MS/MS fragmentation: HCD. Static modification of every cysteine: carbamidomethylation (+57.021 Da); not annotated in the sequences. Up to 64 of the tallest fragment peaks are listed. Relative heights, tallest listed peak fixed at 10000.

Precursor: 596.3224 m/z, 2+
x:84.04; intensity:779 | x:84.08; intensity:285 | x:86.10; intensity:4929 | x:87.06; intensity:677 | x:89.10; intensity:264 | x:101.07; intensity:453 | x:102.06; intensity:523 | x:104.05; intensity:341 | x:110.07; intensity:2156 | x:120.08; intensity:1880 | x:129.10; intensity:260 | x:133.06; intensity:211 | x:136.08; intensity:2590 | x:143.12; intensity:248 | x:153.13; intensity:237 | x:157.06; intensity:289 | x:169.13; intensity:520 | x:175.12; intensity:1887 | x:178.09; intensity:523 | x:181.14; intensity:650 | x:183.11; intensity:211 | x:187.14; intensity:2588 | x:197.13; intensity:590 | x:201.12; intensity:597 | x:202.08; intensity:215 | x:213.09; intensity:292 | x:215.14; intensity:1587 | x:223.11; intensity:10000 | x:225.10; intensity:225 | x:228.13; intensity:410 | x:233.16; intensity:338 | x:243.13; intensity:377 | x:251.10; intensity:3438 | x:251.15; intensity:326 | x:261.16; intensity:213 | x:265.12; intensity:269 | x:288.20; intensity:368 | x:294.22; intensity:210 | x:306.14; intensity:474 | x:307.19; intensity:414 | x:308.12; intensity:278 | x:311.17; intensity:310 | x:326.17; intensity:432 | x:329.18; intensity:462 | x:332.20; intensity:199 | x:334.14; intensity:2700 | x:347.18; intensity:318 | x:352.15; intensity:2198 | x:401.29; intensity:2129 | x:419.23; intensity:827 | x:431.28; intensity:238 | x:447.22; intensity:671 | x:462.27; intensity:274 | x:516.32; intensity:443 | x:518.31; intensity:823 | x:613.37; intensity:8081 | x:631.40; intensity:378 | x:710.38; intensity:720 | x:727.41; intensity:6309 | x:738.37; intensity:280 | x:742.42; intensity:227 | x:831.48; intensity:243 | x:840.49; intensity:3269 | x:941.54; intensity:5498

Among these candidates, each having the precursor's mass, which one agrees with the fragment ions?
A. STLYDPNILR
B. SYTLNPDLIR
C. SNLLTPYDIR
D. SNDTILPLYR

B fits best.

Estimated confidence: near certain
Peak annotations: 175.12 -> y1; 288.20 -> y2; 401.29 -> y3; 516.32 -> y4; 613.37 -> y5; 307.19 -> y5 2+; 727.41 -> y6; 840.49 -> y7; 941.54 -> y8; 251.10 -> b2; 352.15 -> b3; 710.38 -> y6-NH3; 462.27 -> y8-H2O 2+; 334.14 -> b3-H2O; 447.22 -> b4-H2O; 223.11 -> a2; 187.14 -> TL-CO internal; 197.13 -> TL-H2O internal; 213.09 -> PD internal; 215.14 -> TL internal; 228.13 -> LN internal; 265.12 -> YT internal; 311.17 -> TLN-H2O internal; 326.17 -> PDL internal; 329.18 -> TLN internal; 86.10 -> immonium L/I; 87.06 -> immonium N; 136.08 -> immonium Y